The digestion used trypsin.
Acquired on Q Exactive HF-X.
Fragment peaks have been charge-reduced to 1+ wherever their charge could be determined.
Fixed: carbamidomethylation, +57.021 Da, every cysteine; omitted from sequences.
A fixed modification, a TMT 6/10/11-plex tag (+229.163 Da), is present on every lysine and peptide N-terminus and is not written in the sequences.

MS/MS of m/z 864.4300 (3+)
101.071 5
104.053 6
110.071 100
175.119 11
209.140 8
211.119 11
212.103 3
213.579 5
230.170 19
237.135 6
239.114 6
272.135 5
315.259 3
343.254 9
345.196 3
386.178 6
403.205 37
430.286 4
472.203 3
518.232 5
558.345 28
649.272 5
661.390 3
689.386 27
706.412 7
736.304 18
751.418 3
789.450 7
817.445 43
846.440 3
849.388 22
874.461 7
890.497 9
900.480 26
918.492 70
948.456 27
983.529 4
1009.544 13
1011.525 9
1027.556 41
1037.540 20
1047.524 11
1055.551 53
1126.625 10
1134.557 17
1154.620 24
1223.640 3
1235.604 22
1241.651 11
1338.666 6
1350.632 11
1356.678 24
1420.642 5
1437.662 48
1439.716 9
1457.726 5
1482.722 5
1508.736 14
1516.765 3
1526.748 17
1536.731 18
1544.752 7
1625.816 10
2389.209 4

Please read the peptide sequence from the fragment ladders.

The 3+ precursor at m/z 864.4300 corresponds to a neutral mass of 2590.268 Da.

y ladder as read from the C-terminus, with water plus a proton (19.018) as the base:
y1 175.119: +156.101 = R
y3 403.205: +228.086 = a mass that would fit M + P, or N + N
y4 518.232: +115.027 = D
y5 649.272: +131.040 = M
y6 736.304: +87.032 = S
y7 849.388: +113.084 = L/I
y8 948.456: +99.068 = V
y9 1047.524: +99.068 = V
y10 1134.557: +87.033 = S
y11 1235.604: +101.047 = T
y12 1350.632: +115.028 = D
y13 1437.662: +87.030 = S
y14 1536.731: +99.069 = V
From the final y ion to the full peptide (MH+): 1054.54 = a stretch that the mass alone does not identify

Starting from a proton (1.007), the b series reads from the N-terminus:
b1 343.254: +342.247 = L/I with the terminal +229.16
b2 430.286: +87.032 = S
b3 558.345: +128.059 = Q
b4 689.386: +131.041 = M
b5 817.445: +128.059 = Q
b6 918.492: +101.047 = T
b7 1055.551: +137.059 = H
b8 1154.620: +99.069 = V
b9 1241.651: +87.031 = S
b10 1356.678: +115.027 = D
b11 1457.726: +101.048 = T
b12 1544.752: +87.026 = S

That gives LSQMQTHVSDTSVVLSMD(228.086 Da)R; these steps do not settle the rest. Mass does not tell L from I, so L stands for either.

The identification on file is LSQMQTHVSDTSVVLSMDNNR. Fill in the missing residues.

NN weighs 228.086, for the gap of 228.086.
Its calculated mass is 2590.268 Da, and the precursor gives 2590.268.

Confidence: 0.99
Peak annotations:
175.119  y1
403.205  y3
518.232  y4
649.272  y5
736.304  y6
849.388  y7
948.456  y8
1047.524  y9
1134.557  y10
1235.604  y11
1350.632  y12
1437.662  y13
1536.731  y14
343.254  b1
430.286  b2
558.345  b3
689.386  b4
817.445  b5
918.492  b6
1055.551  b7
1154.620  b8
1241.651  b9
1356.678  b10
1457.726  b11
1544.752  b12
272.135  y2-17
386.178  y3-17
1420.642  y13-17
900.480  b6-18
1223.640  b9-18
1338.666  b10-18
1439.716  b11-18
1526.748  b12-18
1625.816  b13-18
315.259  a1
661.390  a4
789.450  a5
890.497  a6
1027.556  a7
1126.625  a8
1516.765  a12
209.140  internal-HV-28
211.119  internal-TH-28
237.135  internal-HV
239.114  internal-TH
101.071  immonium Q
104.053  immonium M
110.071  immonium H
230.170  whole tag